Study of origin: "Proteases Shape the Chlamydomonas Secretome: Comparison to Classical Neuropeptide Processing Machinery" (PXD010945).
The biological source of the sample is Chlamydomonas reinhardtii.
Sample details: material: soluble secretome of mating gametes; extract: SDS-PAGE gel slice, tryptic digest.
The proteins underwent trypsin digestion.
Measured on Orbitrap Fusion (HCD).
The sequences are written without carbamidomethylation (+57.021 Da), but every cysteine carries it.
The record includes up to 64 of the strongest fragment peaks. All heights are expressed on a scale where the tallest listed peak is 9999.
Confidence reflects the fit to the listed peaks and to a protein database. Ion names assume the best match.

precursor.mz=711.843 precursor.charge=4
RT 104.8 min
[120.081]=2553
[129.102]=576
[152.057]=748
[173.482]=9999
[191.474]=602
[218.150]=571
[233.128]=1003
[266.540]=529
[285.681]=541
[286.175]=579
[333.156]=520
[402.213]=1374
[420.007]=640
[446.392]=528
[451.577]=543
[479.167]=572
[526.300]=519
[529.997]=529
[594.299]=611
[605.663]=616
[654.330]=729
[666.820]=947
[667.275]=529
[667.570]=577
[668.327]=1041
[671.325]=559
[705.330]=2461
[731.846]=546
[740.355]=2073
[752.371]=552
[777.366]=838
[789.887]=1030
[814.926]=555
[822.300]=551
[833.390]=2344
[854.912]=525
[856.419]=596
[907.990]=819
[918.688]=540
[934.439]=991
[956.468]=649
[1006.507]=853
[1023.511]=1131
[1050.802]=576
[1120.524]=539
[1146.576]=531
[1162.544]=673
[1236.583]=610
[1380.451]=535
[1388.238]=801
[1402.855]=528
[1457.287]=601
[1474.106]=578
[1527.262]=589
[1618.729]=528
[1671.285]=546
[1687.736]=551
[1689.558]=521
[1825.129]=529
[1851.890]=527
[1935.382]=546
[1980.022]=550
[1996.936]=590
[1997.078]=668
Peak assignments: 218.150 is y2; 705.330 is y6; 833.390 is y8; 934.439 is y9; 752.371 is y20(3+); 1006.507 is b9; 666.820 is b12(2+); 740.355 is b13(2+); 789.887 is b14(2+); 129.102 is y1-H2O; 402.213 is y3-H2O; 731.846 is b13-NH3(2+); 854.912 is b15-NH3(2+); 333.156 is FGQ internal; 120.081 is imm(F)
Leading candidate: SGPYGQIFRPDNFVFGQTGAGNNW(ox)AK
How sure: low
Lower-ranked matches: none close
Measured neutral mass: 2843.343 Da